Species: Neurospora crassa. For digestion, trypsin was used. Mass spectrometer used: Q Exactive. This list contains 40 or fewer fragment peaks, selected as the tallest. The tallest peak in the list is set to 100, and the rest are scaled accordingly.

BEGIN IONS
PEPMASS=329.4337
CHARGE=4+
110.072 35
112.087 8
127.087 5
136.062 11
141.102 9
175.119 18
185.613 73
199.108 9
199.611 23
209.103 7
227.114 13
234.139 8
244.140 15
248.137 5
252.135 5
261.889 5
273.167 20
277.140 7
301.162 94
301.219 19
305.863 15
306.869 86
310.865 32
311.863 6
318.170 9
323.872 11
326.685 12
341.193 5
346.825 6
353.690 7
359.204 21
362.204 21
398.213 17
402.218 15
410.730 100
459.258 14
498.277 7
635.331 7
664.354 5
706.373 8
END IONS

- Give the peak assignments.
  immonium H at 110.072, immonium R-NH3 at 112.087, y1+ at 175.119, b4++ at 199.611, int. AH at 209.103, b2-NH3+ at 227.114, b2+ at 244.140, b5++ at 248.137, int. GPP at 252.135, a3+ at 273.167, b3+ at 301.162, y5-NH3++ at 318.170, y5++ at 326.685, y3-H2O+ at 341.193, y6-NH3++ at 353.690, y3+ at 359.204, y6++ at 362.204, b4+ at 398.213, y7-NH3++ at 402.218, y7++ at 410.730, y8++ at 459.258, y4-NH3+ at 498.277, y5-NH3+ at 635.331, y6-NH3+ at 706.373

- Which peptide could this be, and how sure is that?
  SRGPPPAHRPSR - 0.99

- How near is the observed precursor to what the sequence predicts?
  Calculation gives m/z 329.4339, hence an error of -0.6 ppm.

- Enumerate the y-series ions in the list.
  y1, y3, y5, y6, y7 and y8.

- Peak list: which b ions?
  b2, b3, b4 and b5.